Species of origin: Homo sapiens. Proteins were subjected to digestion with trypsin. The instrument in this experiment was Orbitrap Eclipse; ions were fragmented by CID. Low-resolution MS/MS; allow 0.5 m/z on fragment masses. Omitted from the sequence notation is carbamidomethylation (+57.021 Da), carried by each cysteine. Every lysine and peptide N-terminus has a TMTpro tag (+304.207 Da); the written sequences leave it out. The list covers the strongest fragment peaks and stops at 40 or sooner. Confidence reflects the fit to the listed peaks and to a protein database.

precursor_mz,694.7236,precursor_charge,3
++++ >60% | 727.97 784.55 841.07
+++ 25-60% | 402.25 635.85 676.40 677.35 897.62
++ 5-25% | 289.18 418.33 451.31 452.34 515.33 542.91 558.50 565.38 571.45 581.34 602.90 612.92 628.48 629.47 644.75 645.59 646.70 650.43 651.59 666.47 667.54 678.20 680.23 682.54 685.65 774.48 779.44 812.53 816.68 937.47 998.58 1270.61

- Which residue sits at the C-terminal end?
  The residue is arginine (R).

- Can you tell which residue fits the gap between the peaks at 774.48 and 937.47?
  The step is 162.99; tyrosine (Y) has residue mass 163.06 and matches it.

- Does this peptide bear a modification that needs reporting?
  None to report.

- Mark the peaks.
  289.18 (y2+), 402.25 (y3+), 418.33 (b1+), 515.33 (y4+), 542.91 (b7++), 571.45 (b8++), 628.48 (y5+), 629.47 (y5+ M+1), 635.85 (b9++), 727.97 (b11++), 774.48 (b5+), 784.55 (b12++), 812.53 (y7+), 841.07 (b13++), 897.62 (b14++), 937.47 (b6+), 998.58 (y9+), 1270.61 (b9+)

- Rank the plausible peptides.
  LGPSDYFGEIALLLNR
Posterior probability: 0.99

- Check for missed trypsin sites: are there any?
  None.